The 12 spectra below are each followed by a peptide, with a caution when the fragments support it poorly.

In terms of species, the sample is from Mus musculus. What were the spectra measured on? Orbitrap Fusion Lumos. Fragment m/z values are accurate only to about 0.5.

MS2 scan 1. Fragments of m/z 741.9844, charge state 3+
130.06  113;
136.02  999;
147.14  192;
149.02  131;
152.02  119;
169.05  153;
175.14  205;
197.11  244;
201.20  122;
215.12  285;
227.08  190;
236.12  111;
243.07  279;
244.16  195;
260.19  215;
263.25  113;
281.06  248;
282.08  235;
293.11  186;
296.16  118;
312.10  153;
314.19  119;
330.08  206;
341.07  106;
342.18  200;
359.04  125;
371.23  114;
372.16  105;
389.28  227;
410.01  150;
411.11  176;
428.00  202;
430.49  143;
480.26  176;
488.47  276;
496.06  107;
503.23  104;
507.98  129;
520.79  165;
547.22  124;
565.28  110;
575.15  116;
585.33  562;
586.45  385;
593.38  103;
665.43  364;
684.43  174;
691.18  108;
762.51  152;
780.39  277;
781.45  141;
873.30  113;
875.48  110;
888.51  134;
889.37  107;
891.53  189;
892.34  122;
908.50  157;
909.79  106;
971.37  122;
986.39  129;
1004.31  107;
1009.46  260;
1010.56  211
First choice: ELALS[+79.9663]S[+79.9663]PEDLTQDFEELK [0.95]
Chemical formula: C90H144N20O41P2; Cleavages seen: 9 of 17
Fragment assignments: 147.14 (y1), 260.19 (y2), 389.28 (y3), 665.43 (y5), 780.39 (y6), 908.50 (y7), 1009.46 (y8), 243.07 (b2), 314.19 (b3), 130.06 (y1-17), 371.23 (y3-18), 296.16 (b3-18), 215.12 (a2), 781.45 (y6+i), 1010.56 (y8+i)

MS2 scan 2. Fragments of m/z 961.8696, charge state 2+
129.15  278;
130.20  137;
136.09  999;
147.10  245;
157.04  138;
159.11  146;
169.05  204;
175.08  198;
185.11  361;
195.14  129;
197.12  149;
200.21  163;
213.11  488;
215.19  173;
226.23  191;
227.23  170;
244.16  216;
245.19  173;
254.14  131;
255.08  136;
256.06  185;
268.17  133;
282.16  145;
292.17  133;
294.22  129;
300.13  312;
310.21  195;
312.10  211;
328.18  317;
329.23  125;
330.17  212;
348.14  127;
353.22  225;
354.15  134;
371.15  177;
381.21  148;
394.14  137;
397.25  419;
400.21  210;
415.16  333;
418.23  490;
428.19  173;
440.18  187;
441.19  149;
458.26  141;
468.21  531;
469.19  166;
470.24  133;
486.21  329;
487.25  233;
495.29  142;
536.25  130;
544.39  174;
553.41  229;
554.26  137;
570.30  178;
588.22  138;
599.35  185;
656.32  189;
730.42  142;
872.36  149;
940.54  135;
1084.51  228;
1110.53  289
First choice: DPDSALGIS[+79.9663]DGETS[+79.9663]PSSK [0.90]; alternatively DPDSALGISDGET[+79.9663]S[+79.9663]PSSK [0.05]
Chemical formula: C71H117N19O39P2; Cleavages seen: 9 of 17
Fragment assignments, assuming the first: 147.10 (y1), 418.23 (y4), 872.36 (y8), 213.11 (b2), 328.18 (b3), 415.16 (b4), 486.21 (b5), 599.35 (b6), 656.32 (b7), 129.15 (y1-18), 400.21 (y4-18), 588.22 (y6-98), 195.14 (b2-18), 310.21 (b3-18), 397.25 (b4-18), 468.21 (b5-18), 185.11 (a2), 300.13 (a3), 458.26 (a5), 469.19 (b5-18+i)

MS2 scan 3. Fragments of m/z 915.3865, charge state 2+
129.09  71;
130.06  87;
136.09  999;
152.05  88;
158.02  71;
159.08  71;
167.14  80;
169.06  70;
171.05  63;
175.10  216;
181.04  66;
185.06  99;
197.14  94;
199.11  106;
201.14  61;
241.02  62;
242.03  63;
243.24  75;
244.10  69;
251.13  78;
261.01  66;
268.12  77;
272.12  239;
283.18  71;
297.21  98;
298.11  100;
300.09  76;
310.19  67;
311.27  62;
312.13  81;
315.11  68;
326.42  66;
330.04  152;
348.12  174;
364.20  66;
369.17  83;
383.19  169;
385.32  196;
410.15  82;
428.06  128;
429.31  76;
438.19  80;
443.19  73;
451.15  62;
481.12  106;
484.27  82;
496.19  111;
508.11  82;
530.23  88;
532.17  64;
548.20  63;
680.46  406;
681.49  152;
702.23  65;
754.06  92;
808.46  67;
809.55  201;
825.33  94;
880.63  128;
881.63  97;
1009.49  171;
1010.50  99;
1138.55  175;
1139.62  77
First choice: S[+79.9663]ES[+79.9663]DLEEAEPVVIPR [0.99]
Chemical formula: C71H118N18O34P2; Cleavages seen: 10 of 14
Fragment assignments: 175.10 (y1), 272.12 (y2), 385.32 (y3), 484.27 (y4), 680.46 (y6), 809.55 (y7), 880.63 (y8), 1009.49 (y9), 1138.55 (y10), 297.21 (b2), 158.02 (y1-17), 199.11 (b2-98), 481.12 (b4-98), 681.49 (y6+i), 1010.50 (y9+i), 1139.62 (y10+i)

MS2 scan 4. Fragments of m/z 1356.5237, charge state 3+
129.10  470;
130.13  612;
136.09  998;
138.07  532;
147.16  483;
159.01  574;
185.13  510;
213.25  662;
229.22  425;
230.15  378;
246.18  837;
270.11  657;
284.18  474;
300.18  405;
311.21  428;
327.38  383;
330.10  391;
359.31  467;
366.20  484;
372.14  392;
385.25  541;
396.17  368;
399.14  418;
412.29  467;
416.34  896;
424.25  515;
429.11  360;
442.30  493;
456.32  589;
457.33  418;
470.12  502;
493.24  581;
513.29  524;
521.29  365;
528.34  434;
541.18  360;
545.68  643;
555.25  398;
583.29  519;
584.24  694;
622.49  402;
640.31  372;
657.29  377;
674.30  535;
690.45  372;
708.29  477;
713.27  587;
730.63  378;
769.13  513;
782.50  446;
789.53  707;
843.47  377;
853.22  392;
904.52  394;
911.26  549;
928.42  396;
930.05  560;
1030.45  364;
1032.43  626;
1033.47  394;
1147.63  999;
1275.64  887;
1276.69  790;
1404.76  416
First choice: no reliable match

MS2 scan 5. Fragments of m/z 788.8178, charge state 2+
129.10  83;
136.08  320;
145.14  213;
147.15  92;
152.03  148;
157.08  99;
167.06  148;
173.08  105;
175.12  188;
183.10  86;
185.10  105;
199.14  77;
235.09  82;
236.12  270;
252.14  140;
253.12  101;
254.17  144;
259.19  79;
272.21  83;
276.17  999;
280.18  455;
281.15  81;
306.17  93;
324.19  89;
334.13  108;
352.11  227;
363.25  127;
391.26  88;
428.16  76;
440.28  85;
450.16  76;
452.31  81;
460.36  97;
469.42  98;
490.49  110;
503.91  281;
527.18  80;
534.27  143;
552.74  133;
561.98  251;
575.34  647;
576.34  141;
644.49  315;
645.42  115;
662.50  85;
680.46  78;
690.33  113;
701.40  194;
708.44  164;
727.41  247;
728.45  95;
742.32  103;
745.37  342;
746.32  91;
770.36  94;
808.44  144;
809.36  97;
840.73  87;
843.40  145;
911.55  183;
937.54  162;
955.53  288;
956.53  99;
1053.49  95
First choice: TAPSS[+79.9663]PLTS[+79.9663]PSDTR [0.55]; alternatively TAPS[+79.9663]SPLTS[+79.9663]PSDTR [0.20]; alternatively T[+79.9663]APSSPLTS[+79.9663]PSDTR [0.10]
Fragment assignments, assuming the first: 175.12 (y1), 276.17 (y2), 391.26 (y3), 575.34 (y5), 742.32 (y6), 843.40 (y7), 1053.49 (y9), 173.08 (b2), 157.08 (y1-18), 259.19 (y2-17), 644.49 (y6-98), 745.37 (y7-98), 955.53 (y9-98), 252.14 (b3-18), 145.14 (a2), 576.34 (y5+i), 645.42 (y6-98+i), 746.32 (y7-98+i)

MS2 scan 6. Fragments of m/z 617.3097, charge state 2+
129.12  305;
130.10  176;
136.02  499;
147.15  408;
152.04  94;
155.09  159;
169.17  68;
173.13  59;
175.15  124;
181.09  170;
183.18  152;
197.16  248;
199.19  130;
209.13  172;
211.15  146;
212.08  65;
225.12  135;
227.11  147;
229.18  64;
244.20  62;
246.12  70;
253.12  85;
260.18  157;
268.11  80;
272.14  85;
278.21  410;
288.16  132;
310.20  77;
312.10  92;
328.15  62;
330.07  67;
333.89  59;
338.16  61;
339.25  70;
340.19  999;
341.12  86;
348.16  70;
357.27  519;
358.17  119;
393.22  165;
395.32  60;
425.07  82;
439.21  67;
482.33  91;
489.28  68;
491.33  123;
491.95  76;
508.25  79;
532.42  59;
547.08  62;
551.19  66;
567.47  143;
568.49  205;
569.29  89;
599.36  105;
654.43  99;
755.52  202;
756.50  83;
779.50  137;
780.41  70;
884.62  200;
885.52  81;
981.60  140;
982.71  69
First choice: AT[+79.9663]PETSPLPLK [0.99]
Chemical formula: C52H89N12O20P; Cleavages seen: 8 of 10
Fragment assignments: 147.15 (y1), 260.18 (y2), 357.27 (y3), 567.47 (y5), 654.43 (y6), 755.52 (y7), 884.62 (y8), 981.60 (y9), 491.33 (y9^2), 253.12 (b2), 129.12 (y1-18), 339.25 (y3-18), 155.09 (b2-98), 779.50 (b8-98), 225.12 (a2), 482.33 (b5-98 or y9-18^2), 568.49 (precursor-98^2), 358.17 (y3+i), 756.50 (y7+i), 780.41 (b8-98+i), 885.52 (y8+i), 982.71 (y9+i)

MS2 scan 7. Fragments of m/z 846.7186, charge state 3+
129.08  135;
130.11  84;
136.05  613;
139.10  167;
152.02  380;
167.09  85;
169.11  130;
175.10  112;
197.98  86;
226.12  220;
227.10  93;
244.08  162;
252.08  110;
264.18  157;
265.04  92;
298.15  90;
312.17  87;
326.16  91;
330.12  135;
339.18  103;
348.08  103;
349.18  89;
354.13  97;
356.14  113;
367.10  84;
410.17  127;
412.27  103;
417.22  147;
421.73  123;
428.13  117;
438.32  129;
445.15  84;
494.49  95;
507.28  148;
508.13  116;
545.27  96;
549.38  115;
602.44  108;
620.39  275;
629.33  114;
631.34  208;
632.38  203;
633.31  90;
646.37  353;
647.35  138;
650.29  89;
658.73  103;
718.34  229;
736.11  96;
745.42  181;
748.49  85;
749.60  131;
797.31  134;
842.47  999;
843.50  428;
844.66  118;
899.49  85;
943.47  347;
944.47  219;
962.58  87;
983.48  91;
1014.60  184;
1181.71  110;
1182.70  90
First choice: none found

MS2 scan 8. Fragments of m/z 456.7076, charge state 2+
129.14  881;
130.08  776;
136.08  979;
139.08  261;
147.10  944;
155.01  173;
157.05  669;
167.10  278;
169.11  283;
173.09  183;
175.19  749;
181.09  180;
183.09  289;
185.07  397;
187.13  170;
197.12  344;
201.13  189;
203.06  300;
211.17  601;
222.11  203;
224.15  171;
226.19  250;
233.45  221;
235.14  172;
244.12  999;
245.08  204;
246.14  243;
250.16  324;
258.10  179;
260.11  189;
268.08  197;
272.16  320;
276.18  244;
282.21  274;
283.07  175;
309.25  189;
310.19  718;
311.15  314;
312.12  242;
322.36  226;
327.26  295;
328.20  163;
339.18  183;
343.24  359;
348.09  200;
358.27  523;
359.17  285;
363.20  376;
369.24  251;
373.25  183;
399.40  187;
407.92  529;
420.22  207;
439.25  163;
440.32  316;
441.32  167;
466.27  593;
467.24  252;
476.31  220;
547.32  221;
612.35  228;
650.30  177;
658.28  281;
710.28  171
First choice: S[+79.9663]PTALSEK [0.95]; alternatively SPT[+79.9663]ALSEK [0.05]
Chemical formula: C35H62N9O17P; Cleavages seen: 6 of 7
Fragment assignments, assuming the first: 147.10 (y1), 276.18 (y2), 363.20 (y3), 476.31 (y4), 547.32 (y5), 373.25 (y7^2), 129.14 (y1-18), 258.10 (y2-18), 167.10 (b2-98), 268.08 (b3-98), 348.09 (b3-18), 339.18 (b4-98), 407.92 (precursor-98^2)

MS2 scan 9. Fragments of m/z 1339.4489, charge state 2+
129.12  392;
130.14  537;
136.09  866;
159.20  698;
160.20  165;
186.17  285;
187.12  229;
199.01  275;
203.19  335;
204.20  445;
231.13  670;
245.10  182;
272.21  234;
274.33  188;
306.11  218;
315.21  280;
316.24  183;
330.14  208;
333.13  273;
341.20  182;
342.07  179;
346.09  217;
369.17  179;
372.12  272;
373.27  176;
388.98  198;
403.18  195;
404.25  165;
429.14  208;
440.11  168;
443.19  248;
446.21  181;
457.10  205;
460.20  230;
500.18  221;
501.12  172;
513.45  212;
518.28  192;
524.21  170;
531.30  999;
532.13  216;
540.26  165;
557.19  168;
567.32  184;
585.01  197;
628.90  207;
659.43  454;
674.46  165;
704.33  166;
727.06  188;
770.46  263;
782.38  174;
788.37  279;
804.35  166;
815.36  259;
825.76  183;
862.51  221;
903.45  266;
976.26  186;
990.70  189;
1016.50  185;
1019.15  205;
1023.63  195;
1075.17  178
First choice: none found

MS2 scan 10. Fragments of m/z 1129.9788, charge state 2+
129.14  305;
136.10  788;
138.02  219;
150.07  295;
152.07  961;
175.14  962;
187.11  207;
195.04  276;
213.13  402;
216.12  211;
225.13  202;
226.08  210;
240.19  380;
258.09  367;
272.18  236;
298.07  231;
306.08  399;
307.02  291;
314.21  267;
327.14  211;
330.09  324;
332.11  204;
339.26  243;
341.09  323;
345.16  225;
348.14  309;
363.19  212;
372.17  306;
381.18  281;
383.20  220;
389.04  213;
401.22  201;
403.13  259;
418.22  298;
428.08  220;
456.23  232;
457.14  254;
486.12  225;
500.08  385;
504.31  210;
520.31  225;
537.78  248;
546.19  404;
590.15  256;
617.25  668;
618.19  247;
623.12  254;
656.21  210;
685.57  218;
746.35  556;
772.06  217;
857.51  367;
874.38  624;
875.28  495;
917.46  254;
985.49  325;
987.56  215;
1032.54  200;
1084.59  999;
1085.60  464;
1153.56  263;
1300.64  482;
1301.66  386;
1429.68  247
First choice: ASVGDSSQEFS[+79.9663]PIQEAQQDR [0.98]
Chemical formula: C89H140N27O40P; Cleavages seen: 9 of 19
Fragment assignments: 175.14 (y1), 418.22 (y3), 546.19 (y4), 617.25 (y5), 746.35 (y6), 874.38 (y7), 987.56 (y8), 1084.59 (y9), 258.09 (b3), 272.18 (y2-18), 401.22 (y3-17), 1153.56 (y10-98), 1300.64 (y11-98), 1429.68 (y12-98), 240.19 (b3-18), 618.19 (y5+i), 1085.60 (y9+i), 1301.66 (y11-98+i)

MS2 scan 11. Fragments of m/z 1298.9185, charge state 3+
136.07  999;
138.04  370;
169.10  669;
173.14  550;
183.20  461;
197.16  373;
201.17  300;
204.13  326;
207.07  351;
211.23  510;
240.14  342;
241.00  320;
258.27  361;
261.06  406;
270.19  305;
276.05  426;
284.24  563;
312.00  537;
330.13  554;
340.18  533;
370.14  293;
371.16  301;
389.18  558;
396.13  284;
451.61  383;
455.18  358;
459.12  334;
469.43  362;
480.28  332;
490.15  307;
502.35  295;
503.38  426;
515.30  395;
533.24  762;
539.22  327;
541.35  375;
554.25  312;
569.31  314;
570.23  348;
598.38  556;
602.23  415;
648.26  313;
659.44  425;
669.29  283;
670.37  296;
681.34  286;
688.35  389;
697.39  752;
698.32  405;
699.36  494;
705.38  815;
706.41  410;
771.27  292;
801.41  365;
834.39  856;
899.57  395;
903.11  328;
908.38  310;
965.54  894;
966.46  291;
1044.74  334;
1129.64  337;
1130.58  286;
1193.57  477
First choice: none found

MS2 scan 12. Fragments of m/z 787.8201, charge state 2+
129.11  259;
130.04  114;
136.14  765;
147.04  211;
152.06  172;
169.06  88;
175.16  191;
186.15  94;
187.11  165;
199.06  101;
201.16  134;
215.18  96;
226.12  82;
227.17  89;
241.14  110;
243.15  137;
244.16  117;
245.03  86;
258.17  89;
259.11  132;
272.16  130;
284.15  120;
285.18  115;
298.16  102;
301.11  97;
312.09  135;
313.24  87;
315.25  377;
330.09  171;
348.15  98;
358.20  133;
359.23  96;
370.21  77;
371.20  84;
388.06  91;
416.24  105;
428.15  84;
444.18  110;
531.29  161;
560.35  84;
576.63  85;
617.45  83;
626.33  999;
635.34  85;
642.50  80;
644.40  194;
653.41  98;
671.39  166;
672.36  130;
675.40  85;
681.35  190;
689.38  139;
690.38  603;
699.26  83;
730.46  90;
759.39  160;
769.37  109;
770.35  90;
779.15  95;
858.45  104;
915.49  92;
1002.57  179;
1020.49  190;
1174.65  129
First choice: no confident match